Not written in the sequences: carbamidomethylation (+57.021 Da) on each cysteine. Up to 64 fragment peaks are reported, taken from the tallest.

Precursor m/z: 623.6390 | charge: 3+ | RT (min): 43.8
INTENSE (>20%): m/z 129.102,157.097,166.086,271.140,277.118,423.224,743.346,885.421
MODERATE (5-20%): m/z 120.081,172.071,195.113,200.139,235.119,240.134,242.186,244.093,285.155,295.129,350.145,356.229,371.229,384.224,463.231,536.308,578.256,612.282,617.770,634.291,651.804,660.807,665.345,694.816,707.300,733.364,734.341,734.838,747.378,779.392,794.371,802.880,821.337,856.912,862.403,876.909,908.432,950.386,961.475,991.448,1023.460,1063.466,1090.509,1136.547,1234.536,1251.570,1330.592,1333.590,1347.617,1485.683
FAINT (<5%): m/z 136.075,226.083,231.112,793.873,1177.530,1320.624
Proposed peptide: VGNLPHDIDENELKEF
ID confidence: 99%
Competing matches: nothing close
Modified residues: none; Formula: C82H125N21O29; Error: -0.0 ppm; Cleavages seen: 15 of 15; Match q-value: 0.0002; Protein: Ras GTPase-activating protein-binding protein 2 (G3BP2, Q9UN86); Location: 335-350; Observed mass: 1867.895 Da; Residues whose order the peaks leave open: none
Fragment ions: 129.102 -> a2, 743.346 -> y12++, 423.224 -> y3, 271.140 -> b3, 157.097 -> b2, 277.118 -> y2-H2O, 885.421 -> y15++, 166.086 -> y1, 120.081 -> Imm-F, 235.119 -> internal PH, 536.308 -> y4, 172.071 -> internal GN, 242.186 -> internal LK, 1234.536 -> y10-NH3, 578.256 -> internal PHDID, 1485.683 -> y12, 356.229 -> a4, 876.909 -> y15-NH3++, 1251.570 -> y10, 350.145 -> internal PHD, 734.838 -> y12-NH3++, 779.392 -> y6, 371.229 -> internal ELK, 694.816 -> y11++, 961.475 -> b9, 1023.460 -> y8, 1090.509 -> b10, 244.093 -> internal EN, 734.341 -> y12-H2O++, 733.364 -> b7, 285.155 -> internal GNL, 707.300 -> internal PHDIDE, 384.224 -> b4, 856.912 -> y14++, 908.432 -> y7, 1333.590 -> b12, 463.231 -> internal LPHD, 295.129 -> y2, 1136.547 -> y9, 665.345 -> y5, 226.083 -> internal EN-H2O

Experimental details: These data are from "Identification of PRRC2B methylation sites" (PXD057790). The sample originates from Homo sapiens. Digestion protease: chymotrypsin. Peptides were fragmented with HCD and the spectra were recorded on Q Exactive.